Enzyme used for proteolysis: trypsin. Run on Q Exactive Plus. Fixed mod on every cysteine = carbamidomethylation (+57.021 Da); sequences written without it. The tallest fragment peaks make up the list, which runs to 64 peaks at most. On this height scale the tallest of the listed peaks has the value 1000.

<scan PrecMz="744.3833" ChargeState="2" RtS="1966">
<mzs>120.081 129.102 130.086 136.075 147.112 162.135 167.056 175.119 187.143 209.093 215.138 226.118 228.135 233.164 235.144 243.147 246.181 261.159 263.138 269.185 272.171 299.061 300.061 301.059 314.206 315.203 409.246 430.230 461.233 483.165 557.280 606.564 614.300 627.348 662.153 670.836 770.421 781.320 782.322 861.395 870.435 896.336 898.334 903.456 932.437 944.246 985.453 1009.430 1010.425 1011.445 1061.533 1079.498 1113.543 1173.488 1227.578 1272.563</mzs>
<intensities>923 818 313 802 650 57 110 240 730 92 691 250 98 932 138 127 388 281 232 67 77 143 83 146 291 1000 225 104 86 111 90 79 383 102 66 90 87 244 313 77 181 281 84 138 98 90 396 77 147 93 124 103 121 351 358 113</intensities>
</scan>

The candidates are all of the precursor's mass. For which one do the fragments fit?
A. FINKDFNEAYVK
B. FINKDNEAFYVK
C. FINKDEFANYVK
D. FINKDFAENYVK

B, that is, FINKDNEAFYVK.

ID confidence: secure, 99%
Labelled peaks:
  147.112 y1+
  246.181 y2+
  409.246 y3+
  627.348 y5+
  870.435 y7+
  985.453 y8+
  1113.543 y9+
  557.280 y9++
  1227.578 y10+
  614.300 y10++
  670.836 y11++
  261.159 b2+
  861.395 b7+
  932.437 b8+
  1079.498 b9+
  129.102 y1-H2O+
  130.086 y1-NH3+
  243.147 b2-H2O+
  233.164 a2+
  235.144 internal-YV-CO
  263.138 internal-YV
  120.081 imm(F)
  136.075 imm(Y)